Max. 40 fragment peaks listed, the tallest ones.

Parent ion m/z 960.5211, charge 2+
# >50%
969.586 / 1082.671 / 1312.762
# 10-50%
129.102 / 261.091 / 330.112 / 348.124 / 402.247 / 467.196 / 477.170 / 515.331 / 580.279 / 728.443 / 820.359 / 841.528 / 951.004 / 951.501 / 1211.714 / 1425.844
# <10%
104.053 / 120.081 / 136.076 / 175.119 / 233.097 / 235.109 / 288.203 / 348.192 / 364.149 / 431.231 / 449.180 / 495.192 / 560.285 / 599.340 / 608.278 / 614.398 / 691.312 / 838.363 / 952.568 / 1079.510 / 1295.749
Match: MESFLTEIQINVLNLR
Confidence: 99%
Monoisotopic mass: 1919.0186 Da | Precursor mass error: +4.7 ppm | Backbone bonds with an ion: 14 of 15 | Protein match: Putative transcriptional regulatory protein MMP0086 (MMP0086, Q6M132) | Residues: 1-16 | Order not fixed by the main ion series: M1-E2
Assignments:
* 104.053 = Imm-M
* 120.081 = Imm-F
* 175.119 = y1
* 233.097 = a2
* 235.109 = internal-SF
* 261.091 = b2
* 288.203 = y2
* 330.112 = b3-H2O
* 348.124 = b3
* 348.192 = internal-SFL
* 364.149 = internal-ESF
* 402.247 = y3
* 467.196 = a4
* 495.192 = b4
* 515.331 = y4
* 580.279 = a5
* 608.278 = b5
* 614.398 = y5
* 691.312 = b6-H2O
* 728.443 = y6
* 820.359 = b7-H2O
* 838.363 = b7
* 841.528 = y7
* 952.568 = y8-NH3
* 969.586 = y8
* 1079.510 = b9
* 1082.671 = y9
* 1211.714 = y10
* 1312.762 = y11
* 1425.844 = y12

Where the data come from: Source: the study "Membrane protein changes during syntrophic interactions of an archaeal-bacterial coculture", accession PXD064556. Species in the dataset: Nitratidesulfovibrio vulgaris str. Hildenborough and Methanococcus maripaludis S2. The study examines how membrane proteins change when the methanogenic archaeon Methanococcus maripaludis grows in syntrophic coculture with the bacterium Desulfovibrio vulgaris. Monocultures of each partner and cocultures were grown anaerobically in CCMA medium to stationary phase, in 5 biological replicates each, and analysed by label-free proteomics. The sample: treatment: monoculture; material: whole cells; medium: CCMA medium, anaerobic, 37 °C; time: stationary phase. Digestion of the proteins employed trypsin. Fragmentation was carried out by HCD, with Orbitrap Exploris 480 as the instrument.